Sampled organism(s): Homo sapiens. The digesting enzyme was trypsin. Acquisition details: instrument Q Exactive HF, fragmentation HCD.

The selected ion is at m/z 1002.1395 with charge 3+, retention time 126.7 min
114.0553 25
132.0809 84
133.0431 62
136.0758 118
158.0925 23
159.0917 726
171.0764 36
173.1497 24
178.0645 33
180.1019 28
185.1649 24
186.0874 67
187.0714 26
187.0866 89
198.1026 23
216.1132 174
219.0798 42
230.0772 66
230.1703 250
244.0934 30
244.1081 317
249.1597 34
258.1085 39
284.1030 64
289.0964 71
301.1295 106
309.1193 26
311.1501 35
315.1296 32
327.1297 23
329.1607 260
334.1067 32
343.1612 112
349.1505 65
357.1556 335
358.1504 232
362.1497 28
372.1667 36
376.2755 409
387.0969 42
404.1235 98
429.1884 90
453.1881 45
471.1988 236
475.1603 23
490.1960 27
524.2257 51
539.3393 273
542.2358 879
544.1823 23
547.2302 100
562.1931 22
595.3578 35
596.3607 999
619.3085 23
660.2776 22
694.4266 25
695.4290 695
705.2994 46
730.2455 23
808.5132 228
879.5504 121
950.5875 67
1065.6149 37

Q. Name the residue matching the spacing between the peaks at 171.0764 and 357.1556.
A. Observed difference: 186.0792. Matching residue: tryptophan (W). Residue mass: 186.0793.

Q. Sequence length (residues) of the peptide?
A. 25 residues long.

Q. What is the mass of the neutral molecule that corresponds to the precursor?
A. 3003.397 Da [(m/z − 1.00728) × 3].

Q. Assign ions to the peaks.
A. 376.2755 [y1], 539.3393 [y2], 596.3607 [y3], 695.4290 [y4], 808.5132 [y5], 879.5504 [y6], 950.5875 [y7], 1065.6149 [y8], 114.0553 [b1], 171.0764 [b2], 357.1556 [b3], 471.1988 [b4], 542.2358 [b5], 705.2994 [b6], 453.1881 [b4-H2O], 524.2257 [b5-H2O], 329.1607 [a3], 158.0925 [internal NA-CO], 186.0874 [internal NA], 187.0714 [internal AD], 216.1132 [internal GW-CO], 219.0798 [internal M[Oxidation]A], 230.0772 [internal DN], 244.0934 [internal QD], 244.1081 [internal GW], 258.1085 [internal DAA], 289.0964 [internal C[Carbamidomethyl]Q], 301.1295 [internal WN], 315.1296 [internal QDA], 334.1067 [internal M[Oxidation]AD], 343.1612 [internal IDN], 349.1505 [internal NAY], 358.1504 [internal GWN], 372.1667 [internal WNA], 404.1235 [internal C[Carbamidomethyl]QD], 429.1884 [internal GWNA], 475.1603 [internal C[Carbamidomethyl]QDA], 490.1960 [internal DNLM[Oxidation]], 133.0431 [immonium C(cam)], 136.0758 [immonium Y], 159.0917 [immonium W], 230.1703 [whole tag]

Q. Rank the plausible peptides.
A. [Acetyl]-AGWNAYIDNLM[Oxidation]ADGTC[Carbamidomethyl]QDAAIVGYK[TMT6plex], probability 0.99

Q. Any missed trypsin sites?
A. Zero.